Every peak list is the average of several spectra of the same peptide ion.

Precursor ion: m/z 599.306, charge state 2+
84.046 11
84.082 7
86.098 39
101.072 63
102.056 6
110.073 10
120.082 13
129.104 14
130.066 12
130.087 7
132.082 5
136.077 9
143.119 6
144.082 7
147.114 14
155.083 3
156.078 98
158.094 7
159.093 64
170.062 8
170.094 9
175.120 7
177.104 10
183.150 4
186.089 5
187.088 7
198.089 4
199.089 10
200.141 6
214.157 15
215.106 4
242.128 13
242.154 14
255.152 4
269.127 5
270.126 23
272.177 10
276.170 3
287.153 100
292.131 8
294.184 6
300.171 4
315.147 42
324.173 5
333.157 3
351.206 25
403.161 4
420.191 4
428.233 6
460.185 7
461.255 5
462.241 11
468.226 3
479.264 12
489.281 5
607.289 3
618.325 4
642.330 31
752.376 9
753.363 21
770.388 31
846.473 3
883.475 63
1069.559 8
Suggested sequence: (+57.02)-AWIQYQGFK
Assignment confidence: high
Not ruled out: none
Modifications: carbamidomethylation on the N-terminus
Chemical formula: C58H80N14O14
Calculated monoisotopic mass: 1196.5978 Da
Share of listed intensity explained: 69%
Source protein: NAD-dependent malic enzyme (maeA, P26616)
Residues whose order the peaks leave open: none
Assigned peaks: 84.046 (immonium Q-NH3), 84.082 (immonium K-NH3), 86.098 (immonium L/I), 101.072 (a1), 120.082 (immonium F), 129.104 (y1-H2O), 130.087 (y1-NH3), 136.077 (immonium Y), 147.114 (y1), 158.094 (internal QG-CO), 159.093 (immonium W), 186.089 (internal QG), 214.157 (internal IQ-CO), 242.154 (internal IQ), 272.177 (internal WI-CO), 276.170 (y2-H2O), 287.153 (a2), 292.131 (internal QY), 294.184 (y2), 300.171 (internal WI), 315.147 (b2), 333.157 (internal QGF), 351.206 (y3), 420.191 (internal QYQ), 428.233 (b3), 461.255 (y4-H2O), 462.241 (y4-NH3), 479.264 (y4), 642.330 (y5), 753.363 (y6-NH3), 770.388 (y6), 883.475 (y7), 1069.559 (y8)

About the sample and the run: The sample derives from Escherichia coli. The peptide ions were fragmented by HCD.